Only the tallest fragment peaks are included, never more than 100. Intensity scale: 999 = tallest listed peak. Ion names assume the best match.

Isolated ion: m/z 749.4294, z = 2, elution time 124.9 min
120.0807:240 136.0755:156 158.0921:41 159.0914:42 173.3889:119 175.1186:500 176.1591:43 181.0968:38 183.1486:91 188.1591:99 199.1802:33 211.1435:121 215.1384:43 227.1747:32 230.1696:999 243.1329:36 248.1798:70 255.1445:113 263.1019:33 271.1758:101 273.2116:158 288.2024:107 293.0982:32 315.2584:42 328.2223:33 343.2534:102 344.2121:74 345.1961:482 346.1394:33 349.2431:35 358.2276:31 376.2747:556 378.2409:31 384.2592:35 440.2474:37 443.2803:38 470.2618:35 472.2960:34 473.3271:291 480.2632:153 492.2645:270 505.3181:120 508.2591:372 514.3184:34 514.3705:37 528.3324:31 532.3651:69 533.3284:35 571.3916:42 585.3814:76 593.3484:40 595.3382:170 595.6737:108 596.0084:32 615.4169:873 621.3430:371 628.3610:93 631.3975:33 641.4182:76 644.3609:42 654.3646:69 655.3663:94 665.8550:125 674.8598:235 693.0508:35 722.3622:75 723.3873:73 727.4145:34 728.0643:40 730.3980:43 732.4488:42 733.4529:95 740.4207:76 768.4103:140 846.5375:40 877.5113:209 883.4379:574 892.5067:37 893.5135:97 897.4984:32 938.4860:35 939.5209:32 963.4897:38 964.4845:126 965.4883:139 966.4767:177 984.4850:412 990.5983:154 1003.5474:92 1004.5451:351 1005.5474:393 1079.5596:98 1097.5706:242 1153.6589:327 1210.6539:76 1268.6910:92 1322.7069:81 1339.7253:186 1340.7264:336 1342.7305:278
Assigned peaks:
175.1186  y1
288.2024  y2
514.3705  y4
615.4169  y5
877.5113  y7
990.5983  y8
1153.6589  y9
345.1961  b1
508.2591  b2
621.3430  b3
768.4103  b4
883.4379  b5
984.4850  b6
1097.5706  b7
1210.6539  b8
158.0921  y1-NH3
271.1758  y2-NH3
384.2592  y3-NH3
966.4767  b6-H2O
1079.5596  b7-H2O
480.2632  a2
593.3484  a3
740.4207  precursor-H2O^2+
199.1802  internal LI-CO
215.1384  internal TL
227.1747  internal LI
263.1019  internal FD
328.2223  internal TLI
120.0807  immonium F
136.0755  immonium Y
230.1696  tag ion
Ranking:
1. [TMT6plex]-DYIFDTLILR | 99%
Intensity explained: 51%
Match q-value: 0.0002
From protein: Exosome complex component 10 homolog (Rrp6, Q9VFF3)
Organism: Drosophila melanogaster

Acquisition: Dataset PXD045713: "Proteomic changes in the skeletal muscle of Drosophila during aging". Species sampled: Drosophila melanogaster. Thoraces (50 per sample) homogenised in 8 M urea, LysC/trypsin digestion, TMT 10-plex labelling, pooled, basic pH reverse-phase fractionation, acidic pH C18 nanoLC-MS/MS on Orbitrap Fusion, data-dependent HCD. Proteolytic enzyme: trypsin. Precursors were fragmented using HCD; instrument: Orbitrap Fusion.